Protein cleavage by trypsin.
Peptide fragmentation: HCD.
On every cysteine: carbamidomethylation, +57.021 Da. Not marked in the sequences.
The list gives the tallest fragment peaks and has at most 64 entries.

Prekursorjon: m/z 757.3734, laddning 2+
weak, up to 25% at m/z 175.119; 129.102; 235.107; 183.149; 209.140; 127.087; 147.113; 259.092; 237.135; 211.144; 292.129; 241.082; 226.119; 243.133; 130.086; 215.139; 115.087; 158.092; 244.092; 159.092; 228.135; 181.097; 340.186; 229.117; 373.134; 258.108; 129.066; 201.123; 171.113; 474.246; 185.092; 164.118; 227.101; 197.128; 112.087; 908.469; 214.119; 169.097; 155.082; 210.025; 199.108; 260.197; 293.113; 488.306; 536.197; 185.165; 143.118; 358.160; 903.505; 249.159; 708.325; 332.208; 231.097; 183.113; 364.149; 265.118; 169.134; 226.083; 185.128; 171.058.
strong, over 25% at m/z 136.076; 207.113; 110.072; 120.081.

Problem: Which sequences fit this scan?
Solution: AYEEIYQEDLIK - confident, 99%

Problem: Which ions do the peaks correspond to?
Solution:
mz,ion
129.10,y1-H2O
130.09,y1-NH3
136.08,imm(Y)
147.11,y1
207.11,a2
235.11,b2
260.20,y2
358.16,internal EDL
364.15,b3
373.13,internal QED
488.31,y4
536.20,internal YQED
908.47,y7

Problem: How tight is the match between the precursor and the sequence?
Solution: m/z calculated: 757.3747. Resulting error: -1.7 ppm.

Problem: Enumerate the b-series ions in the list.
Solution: b2 and b3.

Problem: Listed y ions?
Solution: y1, y2, y4 and y7.